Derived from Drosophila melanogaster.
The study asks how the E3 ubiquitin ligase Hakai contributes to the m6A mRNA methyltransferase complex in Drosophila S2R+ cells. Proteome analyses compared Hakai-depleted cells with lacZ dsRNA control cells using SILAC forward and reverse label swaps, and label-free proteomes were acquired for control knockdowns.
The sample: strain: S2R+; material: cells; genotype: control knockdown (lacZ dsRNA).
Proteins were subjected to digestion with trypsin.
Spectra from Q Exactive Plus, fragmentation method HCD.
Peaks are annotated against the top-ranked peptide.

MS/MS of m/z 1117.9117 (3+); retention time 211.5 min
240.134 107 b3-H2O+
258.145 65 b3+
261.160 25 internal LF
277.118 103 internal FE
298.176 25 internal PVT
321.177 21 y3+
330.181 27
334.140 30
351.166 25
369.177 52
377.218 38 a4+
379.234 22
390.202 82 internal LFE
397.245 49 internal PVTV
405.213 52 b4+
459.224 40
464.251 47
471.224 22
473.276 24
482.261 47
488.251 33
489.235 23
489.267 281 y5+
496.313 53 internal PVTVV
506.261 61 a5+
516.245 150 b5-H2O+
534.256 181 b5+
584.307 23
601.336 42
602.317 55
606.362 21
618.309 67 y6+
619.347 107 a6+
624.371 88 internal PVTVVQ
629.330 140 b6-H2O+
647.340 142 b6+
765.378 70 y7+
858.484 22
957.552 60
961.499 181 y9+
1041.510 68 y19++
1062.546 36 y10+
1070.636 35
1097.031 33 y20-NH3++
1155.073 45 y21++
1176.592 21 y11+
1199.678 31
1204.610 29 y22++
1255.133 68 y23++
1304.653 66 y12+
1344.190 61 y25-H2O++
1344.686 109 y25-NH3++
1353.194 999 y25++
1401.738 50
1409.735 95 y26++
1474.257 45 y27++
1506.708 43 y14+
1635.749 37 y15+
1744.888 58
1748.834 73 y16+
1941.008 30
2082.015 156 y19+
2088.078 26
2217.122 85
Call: GSLFEIPVTVVQPHVLESDQNTPVFEPASSK
Confidence: confident, 99%
PTMs: none
Formula: C151H235N37O49
Monoisotopic mass: 3350.7034 Da
Precursor error: +2.9 ppm
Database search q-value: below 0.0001
Protein: Tripeptidyl-peptidase 2 (TppII, Q9V6K1)
Residues: 728-758
Taxon: Drosophila melanogaster
Order not fixed by the main ion series: G1-L3, P7-V8, V11-Q12, P13-V15, S18-D19, P23-V24, P27-A28, S29-K31